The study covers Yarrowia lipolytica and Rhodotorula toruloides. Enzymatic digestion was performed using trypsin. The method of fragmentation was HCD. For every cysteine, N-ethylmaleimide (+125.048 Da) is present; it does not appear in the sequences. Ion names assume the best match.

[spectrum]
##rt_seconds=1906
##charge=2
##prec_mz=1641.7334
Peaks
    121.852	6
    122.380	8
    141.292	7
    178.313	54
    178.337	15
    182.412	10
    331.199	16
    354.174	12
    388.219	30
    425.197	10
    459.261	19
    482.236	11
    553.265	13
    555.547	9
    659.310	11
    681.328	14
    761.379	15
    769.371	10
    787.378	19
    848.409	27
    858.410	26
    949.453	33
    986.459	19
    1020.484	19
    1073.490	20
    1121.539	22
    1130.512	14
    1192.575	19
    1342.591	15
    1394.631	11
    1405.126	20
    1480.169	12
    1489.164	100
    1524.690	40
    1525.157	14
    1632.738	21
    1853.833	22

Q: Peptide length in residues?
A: Peptide length = 37 residues.

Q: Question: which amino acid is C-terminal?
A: K, lysine.

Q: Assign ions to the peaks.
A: y3 +PSK (331.199), y4 +G (388.219), y5 +A (459.261), y8 +SSQ (761.379), y9 +S (848.409), y10 +T (949.453), y11 +A (1020.484), y12 +T (1121.539), y13 +A (1192.575), y15 +SD (1394.631), y20 (1853.833), y32²⁺ (1405.126), y34²⁺ +PA (1489.164), y35²⁺ +A (1524.690), b7 (659.310), b9 +GA (787.378), b10 +A (858.410), b12 +GA (986.459), b13 +S (1073.490), b14 +G (1130.512), b16 +PD (1342.591), y34-H2O²⁺ (1480.169), b9-H2O (769.371), precursor-H2O²⁺ (1632.738), int(PAGQ) (354.174), int(PAGQGA) (482.236)

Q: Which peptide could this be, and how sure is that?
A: YAAPAGQGAAGASGPDSPSSSTSDATATSSSQAGPSK
Confidence in the match: confident, 99%